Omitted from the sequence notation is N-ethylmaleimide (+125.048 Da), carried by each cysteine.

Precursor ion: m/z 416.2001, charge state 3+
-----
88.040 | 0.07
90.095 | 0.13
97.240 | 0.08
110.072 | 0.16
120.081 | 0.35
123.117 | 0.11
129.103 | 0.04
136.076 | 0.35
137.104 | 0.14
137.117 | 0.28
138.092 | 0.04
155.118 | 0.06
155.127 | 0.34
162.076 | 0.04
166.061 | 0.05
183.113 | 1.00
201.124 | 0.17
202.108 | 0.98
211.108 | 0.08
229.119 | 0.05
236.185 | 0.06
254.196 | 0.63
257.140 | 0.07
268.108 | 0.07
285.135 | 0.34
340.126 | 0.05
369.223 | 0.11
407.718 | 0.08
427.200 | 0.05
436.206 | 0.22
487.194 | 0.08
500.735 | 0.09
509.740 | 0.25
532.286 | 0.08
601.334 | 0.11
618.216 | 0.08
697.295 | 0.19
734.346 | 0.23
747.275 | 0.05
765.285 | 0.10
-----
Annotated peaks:
254.196: y2
136.076: immonium Y
120.081: immonium F
155.127: y1
285.135: int FH
137.117: y1-H2O
509.740: y8^2+
734.346: y6
436.206: y7^2+
697.295: b6-H2O
201.124: a2
110.072: immonium H
369.223: y3
500.735: y8-H2O^2+
532.286: y4
487.194: int FHSD
211.108: b2-H2O
88.040: immonium D
257.140: int FH-CO
236.185: y2-H2O
229.119: b2
340.126: int HSD
427.200: y7-H2O^2+
Peptide matches: {"EVFHSDYDVK[+8.0142]": "99%"}
Chemical formula: C50[13C]6H79N11[15N]2O19 | Theoretical neutral mass: 1245.5757 Da | Matched intensity: 58% | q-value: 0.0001 | Protein: Ran GTPase-activating protein (RanGAP, Q9VIW3) | Protein positions: 554-563 | Protein's organism: Drosophila melanogaster | Observed mass: 1245.578 Da

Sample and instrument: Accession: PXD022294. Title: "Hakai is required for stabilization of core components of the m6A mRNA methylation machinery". Sample: Drosophila melanogaster. Peptides were produced with trypsin as the protease. Instrument used: Q Exactive Plus. Fragmentation used: HCD.